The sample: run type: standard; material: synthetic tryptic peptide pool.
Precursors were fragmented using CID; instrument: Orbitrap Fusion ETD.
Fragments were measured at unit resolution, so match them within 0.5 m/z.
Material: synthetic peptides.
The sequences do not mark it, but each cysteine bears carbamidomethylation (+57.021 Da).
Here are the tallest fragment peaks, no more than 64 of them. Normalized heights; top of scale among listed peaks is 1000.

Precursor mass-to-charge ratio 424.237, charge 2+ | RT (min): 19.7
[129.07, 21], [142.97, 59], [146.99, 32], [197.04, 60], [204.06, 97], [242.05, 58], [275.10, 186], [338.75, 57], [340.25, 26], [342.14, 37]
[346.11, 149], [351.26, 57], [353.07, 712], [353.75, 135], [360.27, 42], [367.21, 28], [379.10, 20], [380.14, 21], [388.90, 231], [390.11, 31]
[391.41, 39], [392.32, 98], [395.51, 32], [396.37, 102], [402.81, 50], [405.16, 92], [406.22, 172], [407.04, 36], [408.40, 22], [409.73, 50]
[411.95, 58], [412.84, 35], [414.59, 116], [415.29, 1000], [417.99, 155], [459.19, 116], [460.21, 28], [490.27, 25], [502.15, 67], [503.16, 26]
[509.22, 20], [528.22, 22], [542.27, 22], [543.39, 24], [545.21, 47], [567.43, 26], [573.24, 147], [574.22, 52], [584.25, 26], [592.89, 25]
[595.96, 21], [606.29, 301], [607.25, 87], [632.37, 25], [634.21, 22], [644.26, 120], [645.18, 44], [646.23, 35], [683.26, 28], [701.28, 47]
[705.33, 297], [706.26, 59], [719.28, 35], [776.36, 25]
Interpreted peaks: 146.99: y(1); 275.10: y(2); 346.11: y(3); 606.29: y(5); 719.28: y(6); 242.05: b(2); 405.16: b(3); 502.15: b(4); 573.24: b(5); 701.28: b(6); 129.07: y(1)-H2O; 683.26: b(6)-H2O; 545.21: a(5); 415.29: precursor-H2O²⁺; 503.16: b(4) M+1; 574.22: b(5) M+1; 607.25: y(5) M+1
Proposed peptides:
#1 QLYPAQK (95%)
Modifications: none
Chemical formula: C39H62N10O11
Backbone bonds with an ion: 6 of 6
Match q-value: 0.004
Termini: one end was not made by the enzyme